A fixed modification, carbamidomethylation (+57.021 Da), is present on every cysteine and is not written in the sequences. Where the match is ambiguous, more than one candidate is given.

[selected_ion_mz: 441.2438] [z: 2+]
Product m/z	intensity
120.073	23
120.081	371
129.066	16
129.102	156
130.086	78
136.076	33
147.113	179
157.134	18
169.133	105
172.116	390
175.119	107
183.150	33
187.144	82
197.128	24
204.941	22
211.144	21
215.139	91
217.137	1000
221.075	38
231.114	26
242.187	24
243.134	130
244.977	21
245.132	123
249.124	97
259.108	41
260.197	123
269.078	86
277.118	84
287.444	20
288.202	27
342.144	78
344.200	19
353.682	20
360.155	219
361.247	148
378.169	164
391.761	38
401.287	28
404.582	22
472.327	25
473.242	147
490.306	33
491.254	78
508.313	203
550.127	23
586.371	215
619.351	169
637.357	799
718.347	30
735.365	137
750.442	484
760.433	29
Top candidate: MIEFTIK, 99%
Mods: none
Monoisotopic mass: 880.4728 Da
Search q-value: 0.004
Matched peaks: 120.08 [immonium F], 129.10 [y1-H2O+], 130.09 [y1-NH3+], 147.11 [y1+], 187.14 [internal-TI-CO], 197.13 [internal-TI-H2O], 215.14 [internal-TI], 217.14 [a2+], 231.11 [internal-FT-H2O], 242.19 [y2-H2O+], 243.13 [internal-IE], 245.13 [b2+], 249.12 [internal-FT], 259.11 [internal-EF-H2O], 260.20 [y2+], 277.12 [internal-EF], 360.16 [internal-EFT-H2O], 361.25 [y3+], 378.17 [internal-EFT], 490.31 [y4-H2O+], 491.25 [internal-IEFT], 508.31 [y4+], 619.35 [y5-H2O+], 637.36 [y5+], 750.44 [y6+]

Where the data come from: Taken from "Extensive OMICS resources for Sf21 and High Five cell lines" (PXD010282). The study covers Spodoptera frugiperda and Trichoplusia ni. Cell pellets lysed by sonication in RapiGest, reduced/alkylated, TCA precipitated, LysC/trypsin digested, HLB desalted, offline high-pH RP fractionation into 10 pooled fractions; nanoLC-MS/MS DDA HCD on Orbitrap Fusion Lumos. Sample conditions: strain: High Five; material: cells; extract: tryptic peptides, high pH reversed-phase prefractionated; method: MaxQuant Andromeda peak list, HCD FTMS. The protease used was trypsin. These are deconvoluted peaks, so an ion of higher charge, the precursor included, can appear at its 1+ m/z.